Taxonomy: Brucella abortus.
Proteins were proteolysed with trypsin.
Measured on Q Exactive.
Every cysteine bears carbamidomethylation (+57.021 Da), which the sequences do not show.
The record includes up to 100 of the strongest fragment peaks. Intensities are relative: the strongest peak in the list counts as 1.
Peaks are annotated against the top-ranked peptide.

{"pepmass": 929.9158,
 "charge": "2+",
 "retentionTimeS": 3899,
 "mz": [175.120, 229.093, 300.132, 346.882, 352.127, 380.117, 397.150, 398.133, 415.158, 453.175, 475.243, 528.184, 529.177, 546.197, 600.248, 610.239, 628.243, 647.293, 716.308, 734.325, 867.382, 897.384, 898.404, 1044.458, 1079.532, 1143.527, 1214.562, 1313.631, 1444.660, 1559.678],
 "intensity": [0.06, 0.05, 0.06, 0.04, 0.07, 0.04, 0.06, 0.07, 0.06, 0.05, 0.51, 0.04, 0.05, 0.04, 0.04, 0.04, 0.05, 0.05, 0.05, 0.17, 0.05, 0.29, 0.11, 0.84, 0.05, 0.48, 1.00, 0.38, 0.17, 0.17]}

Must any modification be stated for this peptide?
No, there is none to report.

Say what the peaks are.
y1+ +R (175.12) | y4+ +GGW (475.24) | y6+ +GD (647.29) | y7+ +S (734.33) | y8+ +Y (897.38) | y9+ +F (1044.46) | y10+ +V (1143.53) | y11+ +A (1214.56) | y12+ +V (1313.63) | y13+ +M (1444.66) | b3+ +GGN (229.09) | b4+ +A (300.13) | b5+ +D (415.16) | b6+ +M (546.20) | b8+ +VA (716.31) | b5-H2O+ (397.15) | b5-NH3+ (398.13) | b6-H2O+ (528.18) | b6-NH3+ (529.18) | b7-NH3+ (628.24)

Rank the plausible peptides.
GGNADMVAVFYSGDGGWR (prob. 99%)

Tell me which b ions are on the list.
b3, b4, b5, b6 and b8.

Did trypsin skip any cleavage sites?
Missed cleavages: none.

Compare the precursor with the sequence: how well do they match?
The m/z calculates to 929.9125, so the error is +3.6 ppm.

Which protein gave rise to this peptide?
Conserved domain protein (BruAb2_0638, Q577Y5), residues 271 to 288.